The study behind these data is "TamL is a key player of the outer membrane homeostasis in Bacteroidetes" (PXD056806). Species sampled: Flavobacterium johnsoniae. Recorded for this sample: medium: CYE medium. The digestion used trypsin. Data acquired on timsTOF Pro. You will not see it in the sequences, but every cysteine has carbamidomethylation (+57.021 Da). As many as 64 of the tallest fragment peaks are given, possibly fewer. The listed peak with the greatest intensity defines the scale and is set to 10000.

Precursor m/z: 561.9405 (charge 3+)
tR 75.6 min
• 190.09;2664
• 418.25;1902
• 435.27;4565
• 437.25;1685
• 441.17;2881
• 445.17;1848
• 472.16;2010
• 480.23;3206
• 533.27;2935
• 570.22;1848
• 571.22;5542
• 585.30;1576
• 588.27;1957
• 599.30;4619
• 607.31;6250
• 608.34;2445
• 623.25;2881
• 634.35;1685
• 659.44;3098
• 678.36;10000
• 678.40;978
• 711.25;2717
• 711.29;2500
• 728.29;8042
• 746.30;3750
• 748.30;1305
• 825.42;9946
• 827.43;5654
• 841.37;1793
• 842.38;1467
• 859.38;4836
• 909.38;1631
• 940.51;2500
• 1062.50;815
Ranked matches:
- AGTGGDEASIFAGDLFR	0.90
PTMs: none
Error: +5.7 ppm
Backbone bonds with an ion: 5 of 16
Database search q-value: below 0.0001
Order taken from the database: A1-S9, G13-D14, L15-R17
Explained peaks: 418.25 is y_3-17; 435.27 is y_3; 441.17 is b_6-18; 533.27 is y_4-17; 570.22 is b_7-18; 607.31 is y_5; 678.36 is y_6; 728.29 is b_9-18; 746.30 is b_9; 825.42 is y_7; 841.37 is b_10-18; 859.38 is b_10